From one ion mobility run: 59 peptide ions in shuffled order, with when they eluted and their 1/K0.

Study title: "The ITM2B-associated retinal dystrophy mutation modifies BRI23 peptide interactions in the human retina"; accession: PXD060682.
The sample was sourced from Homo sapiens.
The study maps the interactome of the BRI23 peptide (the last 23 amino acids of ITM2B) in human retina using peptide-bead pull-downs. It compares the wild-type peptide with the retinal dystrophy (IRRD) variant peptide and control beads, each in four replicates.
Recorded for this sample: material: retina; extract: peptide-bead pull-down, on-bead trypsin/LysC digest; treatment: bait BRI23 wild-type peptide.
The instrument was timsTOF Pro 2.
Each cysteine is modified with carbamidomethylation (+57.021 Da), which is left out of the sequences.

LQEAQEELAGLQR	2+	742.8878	23.0	1.011
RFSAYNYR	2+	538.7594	12.2	0.893
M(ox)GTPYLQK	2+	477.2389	14.7	0.811
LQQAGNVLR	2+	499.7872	12.2	0.837
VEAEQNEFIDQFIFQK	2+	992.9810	41.6	1.179
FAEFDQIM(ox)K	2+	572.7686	30.8	0.883
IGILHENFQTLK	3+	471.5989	27.5	0.778
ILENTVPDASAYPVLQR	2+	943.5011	31.3	1.158
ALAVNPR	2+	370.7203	9.9	0.753
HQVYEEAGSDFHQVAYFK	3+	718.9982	24.9	1.011
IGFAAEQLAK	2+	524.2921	23.7	0.874
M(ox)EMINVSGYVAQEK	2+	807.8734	31.2	1.040
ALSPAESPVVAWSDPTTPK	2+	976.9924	32.5	1.175
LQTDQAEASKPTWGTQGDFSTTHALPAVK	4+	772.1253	26.6	1.030
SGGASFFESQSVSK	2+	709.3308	21.4	0.980
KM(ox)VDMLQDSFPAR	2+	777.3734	23.4	1.029
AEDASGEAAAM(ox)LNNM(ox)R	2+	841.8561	30.8	1.052
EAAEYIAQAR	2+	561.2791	13.7	0.850
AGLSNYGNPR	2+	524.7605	11.1	0.882
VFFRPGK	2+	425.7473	13.8	0.785
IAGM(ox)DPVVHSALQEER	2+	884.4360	24.6	1.119
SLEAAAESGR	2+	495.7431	9.4	0.816
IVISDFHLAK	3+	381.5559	28.7	0.758
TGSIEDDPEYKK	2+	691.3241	8.8	0.974
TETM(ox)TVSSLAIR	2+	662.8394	27.4	0.963
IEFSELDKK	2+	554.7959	18.8	0.892
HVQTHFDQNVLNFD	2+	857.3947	28.8	1.087
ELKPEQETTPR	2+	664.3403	7.8	0.962
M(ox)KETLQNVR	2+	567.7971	7.6	0.886
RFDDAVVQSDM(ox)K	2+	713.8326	16.3	0.983
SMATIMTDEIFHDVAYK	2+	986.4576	41.5	1.228
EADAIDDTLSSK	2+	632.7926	15.8	0.917
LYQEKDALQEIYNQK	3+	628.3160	26.2	0.906
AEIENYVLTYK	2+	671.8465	30.3	0.978
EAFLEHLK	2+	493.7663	20.5	0.850
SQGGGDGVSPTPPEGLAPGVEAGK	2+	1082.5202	22.8	1.187
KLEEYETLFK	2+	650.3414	27.5	0.964
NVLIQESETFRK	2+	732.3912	21.6	1.029
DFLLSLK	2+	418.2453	35.3	0.779
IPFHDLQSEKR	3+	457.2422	13.5	0.765
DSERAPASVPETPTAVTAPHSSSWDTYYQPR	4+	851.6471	28.2	1.095
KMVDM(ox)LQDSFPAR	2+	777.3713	28.9	1.033
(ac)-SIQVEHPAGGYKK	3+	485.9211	12.4	0.781
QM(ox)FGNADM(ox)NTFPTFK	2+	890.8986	32.6	1.093
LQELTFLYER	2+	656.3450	35.3	0.960
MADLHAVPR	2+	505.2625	12.9	0.854
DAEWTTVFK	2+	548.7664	32.7	0.855
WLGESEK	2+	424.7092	12.8	0.782
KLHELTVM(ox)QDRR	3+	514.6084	7.8	0.794
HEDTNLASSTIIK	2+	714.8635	16.5	1.005
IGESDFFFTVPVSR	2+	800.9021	40.0	1.051
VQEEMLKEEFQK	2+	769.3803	20.0	1.039
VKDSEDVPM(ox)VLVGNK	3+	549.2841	25.4	0.826
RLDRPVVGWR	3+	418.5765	16.5	0.774
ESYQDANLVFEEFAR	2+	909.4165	39.2	1.122
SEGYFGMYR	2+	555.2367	24.5	0.884
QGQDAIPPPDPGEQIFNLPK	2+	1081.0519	36.3	1.235
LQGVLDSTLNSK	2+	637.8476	21.7	0.961
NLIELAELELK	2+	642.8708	42.2	0.966